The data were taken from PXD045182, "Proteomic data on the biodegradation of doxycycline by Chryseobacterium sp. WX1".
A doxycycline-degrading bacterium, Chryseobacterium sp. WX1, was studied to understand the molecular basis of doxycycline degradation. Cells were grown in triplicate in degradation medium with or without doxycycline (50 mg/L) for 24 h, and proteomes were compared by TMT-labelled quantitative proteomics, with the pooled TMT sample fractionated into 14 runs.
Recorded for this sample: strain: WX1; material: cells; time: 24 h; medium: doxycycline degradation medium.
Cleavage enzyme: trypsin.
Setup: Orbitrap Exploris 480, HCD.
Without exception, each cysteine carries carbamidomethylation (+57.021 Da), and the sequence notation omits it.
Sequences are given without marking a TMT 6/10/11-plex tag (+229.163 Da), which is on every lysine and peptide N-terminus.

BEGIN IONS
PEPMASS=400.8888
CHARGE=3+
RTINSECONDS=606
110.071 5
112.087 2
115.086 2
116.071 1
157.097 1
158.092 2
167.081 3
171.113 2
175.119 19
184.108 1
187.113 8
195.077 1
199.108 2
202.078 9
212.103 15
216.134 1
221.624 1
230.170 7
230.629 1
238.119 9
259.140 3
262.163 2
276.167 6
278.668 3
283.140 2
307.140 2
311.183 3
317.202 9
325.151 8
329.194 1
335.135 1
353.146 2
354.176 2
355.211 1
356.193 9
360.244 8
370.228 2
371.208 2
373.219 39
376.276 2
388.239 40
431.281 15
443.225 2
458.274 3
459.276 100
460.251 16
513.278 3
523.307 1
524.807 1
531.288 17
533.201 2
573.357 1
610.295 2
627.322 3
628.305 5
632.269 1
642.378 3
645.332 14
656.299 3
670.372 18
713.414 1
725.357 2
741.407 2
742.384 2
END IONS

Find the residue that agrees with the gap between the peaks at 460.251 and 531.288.
Taking the difference yields 71.037, in agreement with alanine (A), residue mass 71.037.

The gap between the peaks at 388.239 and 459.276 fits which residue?
The gap comes to 71.037. The residue that fits is alanine (A), residue mass 71.037.

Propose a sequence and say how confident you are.
1) SAAPNASPTR (prob. 99%)

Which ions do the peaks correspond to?
112.087 is immonium R-NH3 | 158.092 is y(1)-NH3 | 171.113 is internal-PT-CO | 175.119 is y(1) | 184.108 is internal-PN-CO | 187.113 is y(3)++ | 199.108 is internal-PT | 212.103 is internal-PN | 221.624 is y(4)-H2O++ | 230.170 is whole tag | 230.629 is y(4)++ | 259.140 is y(2)-NH3 | 276.167 is y(2) | 283.140 is internal-APN | 317.202 is b(1) | 354.176 is internal-AAPN | 355.211 is y(3)-H2O | 356.193 is y(3)-NH3 | 360.244 is a(2) | 370.228 is b(2)-H2O | 373.219 is y(3) | 388.239 is b(2) | 431.281 is a(3) | 443.225 is y(4)-NH3 | 459.276 is b(3) | 460.251 is y(4) | 513.278 is y(5)-H2O | 531.288 is y(5) | 627.322 is y(6)-H2O | 628.305 is y(6)-NH3 | 642.378 is a(5) | 645.332 is y(6) | 670.372 is b(5) | 713.414 is a(6) | 725.357 is y(7)-NH3 | 741.407 is b(6) | 742.384 is y(7)

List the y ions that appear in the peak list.
y1, y2, y3, y4, y5, y6 and y7.

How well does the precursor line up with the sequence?
Calculated m/z 400.8893 implies an error of -1.3 ppm.